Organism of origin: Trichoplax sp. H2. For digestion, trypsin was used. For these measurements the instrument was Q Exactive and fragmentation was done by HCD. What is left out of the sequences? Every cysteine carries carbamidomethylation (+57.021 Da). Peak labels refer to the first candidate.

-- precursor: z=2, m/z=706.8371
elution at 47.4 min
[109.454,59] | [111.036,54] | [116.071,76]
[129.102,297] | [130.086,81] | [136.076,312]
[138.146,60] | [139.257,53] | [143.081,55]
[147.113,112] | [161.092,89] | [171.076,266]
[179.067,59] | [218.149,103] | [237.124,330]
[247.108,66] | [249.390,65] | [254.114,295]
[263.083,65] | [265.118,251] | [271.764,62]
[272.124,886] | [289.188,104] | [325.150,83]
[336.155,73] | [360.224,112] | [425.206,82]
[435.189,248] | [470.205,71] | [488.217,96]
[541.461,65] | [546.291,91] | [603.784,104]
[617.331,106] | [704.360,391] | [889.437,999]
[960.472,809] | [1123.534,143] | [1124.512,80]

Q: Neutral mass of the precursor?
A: A neutral mass of 1411.660 Da follows from (m/z − 1.00728) × 2.

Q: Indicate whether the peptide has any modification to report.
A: Nope.

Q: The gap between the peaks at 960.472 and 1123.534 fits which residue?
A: The peaks are 163.062 apart, matching tyrosine (Y) with residue mass 163.063.

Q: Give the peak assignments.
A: 147.113 is y1, 218.149 is y2, 289.188 is y3, 360.224 is y4, 546.291 is y6, 617.331 is y7, 704.360 is y8, 889.437 is y10, 960.472 is y11, 1123.534 is y12, 129.102 is y1-H2O, 130.086 is y1-NH3, 603.784 is y13-H2O²⁺, 171.076 is b2-H2O, 272.124 is b3-H2O, 435.189 is b4-H2O, 161.092 is a2, 143.081 is int. AA, 237.124 is int. TY-CO, 247.108 is int. TY-H2O, 265.118 is int. TY, 336.155 is int. TYA, 136.076 is imm. Y

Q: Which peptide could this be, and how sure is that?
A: STTYAGQSAGEAAAK
Certainty: 99%
Alternative assignments: nothing close